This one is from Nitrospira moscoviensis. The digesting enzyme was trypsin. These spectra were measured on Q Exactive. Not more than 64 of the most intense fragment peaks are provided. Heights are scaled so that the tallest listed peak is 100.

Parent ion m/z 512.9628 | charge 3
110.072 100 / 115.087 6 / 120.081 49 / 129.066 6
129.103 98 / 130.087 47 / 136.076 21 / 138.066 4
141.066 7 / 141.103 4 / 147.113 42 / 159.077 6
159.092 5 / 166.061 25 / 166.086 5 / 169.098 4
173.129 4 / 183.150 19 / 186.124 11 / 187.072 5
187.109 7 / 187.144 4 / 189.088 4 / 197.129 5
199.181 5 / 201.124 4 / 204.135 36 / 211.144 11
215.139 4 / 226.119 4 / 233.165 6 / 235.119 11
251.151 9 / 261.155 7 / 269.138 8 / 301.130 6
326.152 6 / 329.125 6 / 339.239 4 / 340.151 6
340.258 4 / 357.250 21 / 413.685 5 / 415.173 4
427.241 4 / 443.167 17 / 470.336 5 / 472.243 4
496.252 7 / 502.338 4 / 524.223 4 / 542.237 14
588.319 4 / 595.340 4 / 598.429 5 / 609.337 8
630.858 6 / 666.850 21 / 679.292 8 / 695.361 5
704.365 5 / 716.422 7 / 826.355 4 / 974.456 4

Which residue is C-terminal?
That is lysine (K).

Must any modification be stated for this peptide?
Yes. Modification entry: formylation on the N-terminus.

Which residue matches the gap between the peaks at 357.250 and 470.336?
That is a gap of 113.086, so it matches leucine or isoleucine (L/I) (residue mass 113.084).

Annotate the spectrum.
110.07 = imm(H), 129.10 = y1-H2O, 120.08 = imm(F), 130.09 = y1-NH3, 147.11 = y1, 166.06 = b1, 357.25 = y3, 136.08 = imm(Y), 183.15 = int LP-CO, 443.17 = b3, 542.24 = b4, 211.14 = int LP, 679.29 = b5, 340.15 = b5(2+), 301.13 = a2, 329.13 = b2, 470.34 = y4, 413.69 = b6(2+), 598.43 = y5, 138.07 = a1, 415.17 = a3, 339.24 = y3-H2O, 502.34 = int FIKL, 524.22 = b4-H2O

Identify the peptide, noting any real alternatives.
[Formyl]-HYNVHFIKLPIK
Est. probability: 85%
Alternatives: something else (prob. 15%)

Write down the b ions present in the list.
b1, b2, b3, b4, b5 and b6.

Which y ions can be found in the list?
y1, y3, y4 and y5.